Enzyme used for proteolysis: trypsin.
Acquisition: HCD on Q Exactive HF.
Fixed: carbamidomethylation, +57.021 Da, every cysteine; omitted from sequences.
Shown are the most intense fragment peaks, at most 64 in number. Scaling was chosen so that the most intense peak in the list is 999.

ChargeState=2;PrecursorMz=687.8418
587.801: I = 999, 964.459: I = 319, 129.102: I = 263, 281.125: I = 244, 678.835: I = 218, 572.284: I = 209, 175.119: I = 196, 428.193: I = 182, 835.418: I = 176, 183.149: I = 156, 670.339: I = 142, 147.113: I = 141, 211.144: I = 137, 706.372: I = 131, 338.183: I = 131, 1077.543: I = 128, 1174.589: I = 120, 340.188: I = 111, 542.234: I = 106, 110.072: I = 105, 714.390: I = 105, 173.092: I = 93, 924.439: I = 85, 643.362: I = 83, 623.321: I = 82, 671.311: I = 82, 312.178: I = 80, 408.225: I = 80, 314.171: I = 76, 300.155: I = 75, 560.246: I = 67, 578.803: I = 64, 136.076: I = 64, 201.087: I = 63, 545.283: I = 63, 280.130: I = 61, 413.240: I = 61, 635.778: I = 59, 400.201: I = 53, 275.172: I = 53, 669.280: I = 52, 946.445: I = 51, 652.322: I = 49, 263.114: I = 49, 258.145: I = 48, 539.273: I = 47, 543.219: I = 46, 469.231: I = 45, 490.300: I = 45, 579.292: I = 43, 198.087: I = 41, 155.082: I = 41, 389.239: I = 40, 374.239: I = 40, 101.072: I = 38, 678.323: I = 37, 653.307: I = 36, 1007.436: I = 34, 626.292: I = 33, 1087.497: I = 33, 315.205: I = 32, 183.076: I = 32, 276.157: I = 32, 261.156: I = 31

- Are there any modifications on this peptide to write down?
  No, nothing to report.

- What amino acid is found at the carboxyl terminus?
  Lysine, K.

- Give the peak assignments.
  y10^2 587.801
y8 964.459
y1-H2O 129.102
parent-H2O^2 678.835
y7 835.418
PL-CO internal 183.149
y1 147.113
PL internal 211.144
y6 706.372
y9 1077.543
y10 1174.589
PLE internal 340.188
a2 173.092
y11^2 623.321
y10-H2O^2 578.803
b2 201.087
b3-H2O 280.130
y8-H2O 946.445
y9^2 539.273
PLEE internal 469.231
y4 490.300
y10-NH3^2 579.292
imm. Q 101.072
b2-H2O 183.076

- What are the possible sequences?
  EAPLEESESQKK - 99%